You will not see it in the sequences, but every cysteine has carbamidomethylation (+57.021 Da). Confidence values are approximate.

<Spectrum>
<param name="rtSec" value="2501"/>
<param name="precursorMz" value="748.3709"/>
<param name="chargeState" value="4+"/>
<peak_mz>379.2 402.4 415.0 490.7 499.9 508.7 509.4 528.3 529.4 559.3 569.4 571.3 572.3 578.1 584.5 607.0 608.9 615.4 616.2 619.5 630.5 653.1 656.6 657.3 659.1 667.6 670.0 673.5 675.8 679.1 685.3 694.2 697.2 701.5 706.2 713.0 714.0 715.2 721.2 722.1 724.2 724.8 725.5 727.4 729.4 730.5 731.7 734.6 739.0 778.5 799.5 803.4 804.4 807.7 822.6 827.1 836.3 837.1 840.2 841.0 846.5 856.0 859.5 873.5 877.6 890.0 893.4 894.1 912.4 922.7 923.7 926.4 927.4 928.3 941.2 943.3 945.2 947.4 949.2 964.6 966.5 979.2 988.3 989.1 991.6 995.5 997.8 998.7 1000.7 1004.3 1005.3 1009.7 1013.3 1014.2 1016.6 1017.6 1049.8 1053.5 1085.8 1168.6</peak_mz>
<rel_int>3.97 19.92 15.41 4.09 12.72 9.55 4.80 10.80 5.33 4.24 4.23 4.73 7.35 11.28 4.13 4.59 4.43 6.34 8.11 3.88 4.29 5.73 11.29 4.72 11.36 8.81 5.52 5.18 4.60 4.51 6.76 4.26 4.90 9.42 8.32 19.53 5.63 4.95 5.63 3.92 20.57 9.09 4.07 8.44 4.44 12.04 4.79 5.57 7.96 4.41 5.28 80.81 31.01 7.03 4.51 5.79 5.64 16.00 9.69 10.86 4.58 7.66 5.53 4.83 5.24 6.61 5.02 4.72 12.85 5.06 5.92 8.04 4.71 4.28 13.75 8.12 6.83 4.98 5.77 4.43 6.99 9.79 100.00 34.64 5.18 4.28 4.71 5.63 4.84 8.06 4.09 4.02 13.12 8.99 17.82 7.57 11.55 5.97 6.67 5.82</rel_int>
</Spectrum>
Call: GLPFLSGEGSAPVVGVEILDSYPEDWEK (confidence 90%)
Elemental formula: C137H204N30O45 | Monoisotopic mass: 2989.4597 Da | Cleavages seen: 9 of 27 | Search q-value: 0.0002 | Protein: Acetyl-CoA decarbonylase/synthase complex subunit delta (acsD, A0AAC9QTQ6) | Organism: Eubacterium limosum
Peak assignments:
  706.2 y5+
  803.4 y6+
  402.4 y6++
  966.5 y7+
  1053.5 y8+
  1168.6 y9+
  988.3 y17++
  528.3 b5+
  615.4 b6+
  1016.6 b11+
  656.6 b14++
  912.4 b19++
  1013.3 b21++
  979.2 y17-H2O++
  1004.3 b21-H2O++
  804.4 y6+ iso1
  1017.6 b11+ iso1

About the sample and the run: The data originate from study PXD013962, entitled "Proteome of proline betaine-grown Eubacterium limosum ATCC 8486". Source organism: Eubacterium limosum. Experimental condition: strain: ATCC 8486; material: cells; medium: defined medium with 50 mM proline betaine; treatment: growth substrate proline betaine. The peptides result from digestion with trypsin. Tandem mass spectra were obtained on Orbitrap Fusion. Fragment m/z values are accurate only to about 0.5.